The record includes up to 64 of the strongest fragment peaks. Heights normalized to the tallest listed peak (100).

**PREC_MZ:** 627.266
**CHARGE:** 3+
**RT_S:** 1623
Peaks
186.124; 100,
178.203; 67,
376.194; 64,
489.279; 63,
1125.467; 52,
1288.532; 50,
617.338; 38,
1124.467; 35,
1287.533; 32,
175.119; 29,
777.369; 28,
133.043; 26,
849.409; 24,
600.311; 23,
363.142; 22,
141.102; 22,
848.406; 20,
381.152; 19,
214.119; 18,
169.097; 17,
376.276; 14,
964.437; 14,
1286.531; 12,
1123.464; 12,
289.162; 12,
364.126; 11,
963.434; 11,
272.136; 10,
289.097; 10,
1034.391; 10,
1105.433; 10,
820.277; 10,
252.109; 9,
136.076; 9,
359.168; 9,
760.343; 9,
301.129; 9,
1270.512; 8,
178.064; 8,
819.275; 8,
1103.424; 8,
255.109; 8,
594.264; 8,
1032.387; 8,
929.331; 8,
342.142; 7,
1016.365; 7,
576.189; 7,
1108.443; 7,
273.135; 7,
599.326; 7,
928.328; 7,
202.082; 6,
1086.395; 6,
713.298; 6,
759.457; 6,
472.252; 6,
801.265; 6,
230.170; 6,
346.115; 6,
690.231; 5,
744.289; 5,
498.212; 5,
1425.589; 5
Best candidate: NVENHYC[+57.0215]DAC[+57.0215]QLSNR 0.99
Monoisotopic mass: 1878.7737 Da | Intensity explained: 57% | Bonds covered: 11 of 14 | Taxon: Mus musculus | Observed mass: 1878.776 Da
Annotation:
133.043,imm(C(cam))
136.076,imm(Y)
175.119,y1
186.124,a2
202.082,SN internal
214.119,b2
252.109,NH internal
272.136,y2-NH3
273.135,HY-CO internal
289.097,C[+57.0215]Q internal
289.162,y2
301.129,HY internal
359.168,y3-NH3
363.142,ENH-H2O internal
376.194,y3
381.152,ENH internal
472.252,y4-NH3
489.279,y4
576.189,HYC[+57.0215]D internal
594.264,b5
599.326,y5-H2O
600.311,y5-NH3
617.338,y5
744.289,b12-NH3++
760.343,y6-NH3
777.369,y6
848.406,y7
963.434,y8
1032.387,b8
1086.395,b9-NH3
1103.424,b9
1123.464,y9
1286.531,y10

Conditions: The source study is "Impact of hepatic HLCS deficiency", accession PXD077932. The sample derives from Mus musculus. The sample: run type: fraction series; material: liver; genotype: Hlcs floxed; time: 24 h fasted; tmt mix: eGFP-injected control and iCre-injected Hlcs liver knockout; fraction: 23. Enzyme: trypsin. Instrument = Orbitrap Fusion Lumos; fragmentation = HCD.